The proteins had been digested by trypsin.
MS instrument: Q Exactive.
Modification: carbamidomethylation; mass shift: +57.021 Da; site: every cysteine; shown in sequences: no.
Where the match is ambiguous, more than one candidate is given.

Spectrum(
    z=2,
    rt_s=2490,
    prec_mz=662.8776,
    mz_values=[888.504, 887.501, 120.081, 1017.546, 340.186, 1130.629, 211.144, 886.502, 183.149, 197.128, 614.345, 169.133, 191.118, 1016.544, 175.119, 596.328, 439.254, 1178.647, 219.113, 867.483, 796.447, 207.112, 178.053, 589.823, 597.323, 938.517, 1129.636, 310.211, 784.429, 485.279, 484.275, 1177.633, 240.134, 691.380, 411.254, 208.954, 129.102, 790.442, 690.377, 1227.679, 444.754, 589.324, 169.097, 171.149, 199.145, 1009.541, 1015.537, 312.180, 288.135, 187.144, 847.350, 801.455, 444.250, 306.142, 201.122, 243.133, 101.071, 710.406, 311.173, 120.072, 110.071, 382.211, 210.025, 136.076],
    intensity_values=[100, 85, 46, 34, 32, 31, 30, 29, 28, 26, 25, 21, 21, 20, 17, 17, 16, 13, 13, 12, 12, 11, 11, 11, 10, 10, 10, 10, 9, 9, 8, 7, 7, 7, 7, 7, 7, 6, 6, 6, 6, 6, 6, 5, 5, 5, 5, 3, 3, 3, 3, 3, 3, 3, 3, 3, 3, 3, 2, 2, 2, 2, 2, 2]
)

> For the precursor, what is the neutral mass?
Using (m/z − 1.00728) × 2, the mass is 1323.741 Da.

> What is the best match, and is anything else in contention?
VPLEPVTTLAER
Confidence in the match: 0.99

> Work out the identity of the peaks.
175.12 = y1, 589.32 = y5, 690.38 = y6, 886.50 = y8, 1015.54 = y9, 197.13 = b2, 310.21 = b3, 439.25 = b4, 169.13 = a2
Another precursor seems to contribute: FASFDDEPAAAASIGQVHR, 3+, precursor 663.65. Ions: 219.11 = b2, 306.14 = b3, 312.18 = y2, 596.33 = y5, 796.45 = y7, 867.48 = y8, 938.52 = y9